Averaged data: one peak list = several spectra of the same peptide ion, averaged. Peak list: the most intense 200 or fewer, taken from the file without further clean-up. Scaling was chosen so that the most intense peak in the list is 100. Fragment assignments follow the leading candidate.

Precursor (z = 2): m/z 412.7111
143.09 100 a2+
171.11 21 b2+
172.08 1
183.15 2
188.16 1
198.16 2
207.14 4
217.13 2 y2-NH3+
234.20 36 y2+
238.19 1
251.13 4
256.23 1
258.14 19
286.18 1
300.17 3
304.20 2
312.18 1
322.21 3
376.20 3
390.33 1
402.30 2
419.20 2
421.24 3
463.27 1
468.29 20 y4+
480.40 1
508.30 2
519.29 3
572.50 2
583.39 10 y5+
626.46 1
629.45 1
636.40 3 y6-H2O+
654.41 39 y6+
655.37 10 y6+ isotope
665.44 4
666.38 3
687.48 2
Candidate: AVADAYSK (probable)
Modified residues: none; Formula: C36H57N9O13; Monoisotopic mass: 823.4076 Da; Cleavages seen: 4 of 7; Order taken from the database: A1-V2, A5-Y6, S7-K8

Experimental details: Material from Zea mays was analysed. The peptide ions were fragmented by HCD. Expect fragment mass errors of up to 0.5 m/z.